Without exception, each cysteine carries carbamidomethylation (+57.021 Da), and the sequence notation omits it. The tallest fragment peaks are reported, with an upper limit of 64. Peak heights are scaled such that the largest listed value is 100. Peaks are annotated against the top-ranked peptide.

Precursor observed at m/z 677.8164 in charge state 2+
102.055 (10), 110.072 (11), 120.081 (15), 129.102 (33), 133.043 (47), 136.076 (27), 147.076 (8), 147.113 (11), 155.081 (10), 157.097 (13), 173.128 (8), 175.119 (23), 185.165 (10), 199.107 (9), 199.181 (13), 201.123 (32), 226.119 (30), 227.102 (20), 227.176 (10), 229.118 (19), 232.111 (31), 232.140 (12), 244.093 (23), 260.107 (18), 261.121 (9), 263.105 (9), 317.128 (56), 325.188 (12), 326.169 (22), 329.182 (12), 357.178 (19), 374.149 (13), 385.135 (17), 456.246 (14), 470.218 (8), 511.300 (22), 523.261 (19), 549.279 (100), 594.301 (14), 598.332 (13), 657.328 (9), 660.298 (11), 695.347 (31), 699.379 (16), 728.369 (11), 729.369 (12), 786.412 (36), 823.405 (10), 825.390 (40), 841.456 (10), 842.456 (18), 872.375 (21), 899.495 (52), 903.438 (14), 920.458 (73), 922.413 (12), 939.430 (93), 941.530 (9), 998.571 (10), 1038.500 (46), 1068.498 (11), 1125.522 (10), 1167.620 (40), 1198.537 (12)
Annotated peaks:
  175.119 y1 +R
  232.140 y2 +G
  549.279 y5 +PGY
  825.390 y7 +FE
  939.430 y8 +N
  470.218 y8(2+)
  1038.500 y9 +V
  1198.537 y10 +C
  157.097 b2 +GV
  317.128 b3 +C
  922.413 y8-17
  129.102 a2
  374.149 internal CVN
  102.055 imm(E)
  120.081 imm(F)
  133.043 imm(C(cam))
  136.076 imm(Y)
Sequence: GVCVNFEPGYGR [0.99]
PTMs: only the fixed ones
Elemental formula: C59H87N17O18S
Theoretical neutral mass: 1353.6136 Da
Mass error: +3.4 ppm
Matched intensity: 40%
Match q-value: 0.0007
Measured neutral mass: 1353.618 Da
Residues whose order the peaks leave open: G1-V2, F6-E7, P8-Y10

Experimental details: Taxonomy: Arabidopsis thaliana. Experimental condition: strain: Col-0; material: root; treatment: biotin 150 µM, 1 h; extract: streptavidin pull-down of biotinylated proteins. Proteolytic enzyme: trypsin. The experiment used Q Exactive HF as its mass spectrometer. Where isotope peaks gave a fragment's charge, it was converted to its singly charged m/z.